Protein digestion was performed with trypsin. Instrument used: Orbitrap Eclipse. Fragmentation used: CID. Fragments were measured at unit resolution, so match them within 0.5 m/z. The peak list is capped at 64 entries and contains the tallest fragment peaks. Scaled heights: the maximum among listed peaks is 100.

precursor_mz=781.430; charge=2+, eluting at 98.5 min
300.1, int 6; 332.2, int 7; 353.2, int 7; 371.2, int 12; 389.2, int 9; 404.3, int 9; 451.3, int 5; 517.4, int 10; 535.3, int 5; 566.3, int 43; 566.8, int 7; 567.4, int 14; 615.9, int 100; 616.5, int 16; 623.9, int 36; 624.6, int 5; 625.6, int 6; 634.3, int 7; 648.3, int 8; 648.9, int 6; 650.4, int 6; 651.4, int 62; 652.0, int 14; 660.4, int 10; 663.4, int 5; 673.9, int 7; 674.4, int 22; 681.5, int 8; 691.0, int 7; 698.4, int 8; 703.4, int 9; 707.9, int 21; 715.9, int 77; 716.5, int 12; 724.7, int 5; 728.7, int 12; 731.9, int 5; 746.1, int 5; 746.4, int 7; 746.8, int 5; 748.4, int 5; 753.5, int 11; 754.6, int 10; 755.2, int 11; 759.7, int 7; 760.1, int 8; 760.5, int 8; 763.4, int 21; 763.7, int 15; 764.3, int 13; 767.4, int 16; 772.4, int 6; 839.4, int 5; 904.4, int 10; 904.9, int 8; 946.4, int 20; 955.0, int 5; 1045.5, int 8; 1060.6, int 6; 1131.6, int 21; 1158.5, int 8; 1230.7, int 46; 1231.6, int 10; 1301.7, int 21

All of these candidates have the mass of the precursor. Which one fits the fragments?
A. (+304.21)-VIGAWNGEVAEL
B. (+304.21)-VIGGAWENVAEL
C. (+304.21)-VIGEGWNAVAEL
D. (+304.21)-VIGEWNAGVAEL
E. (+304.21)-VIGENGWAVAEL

Choice C, (+304.21)-VIGEGWNAVAEL.

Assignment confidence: near certain
Fragment matches:
mz,ion
1230.7,b9
1301.7,b10
1131.6,b8
946.4,b6
616.5,y6
517.4,b2
1231.6,b9 isotope
404.3,b1
703.4,b4
760.5,b5
1158.5,y11
1045.5,y10
332.2,y3
772.4,precursor-H2O++
1060.6,b7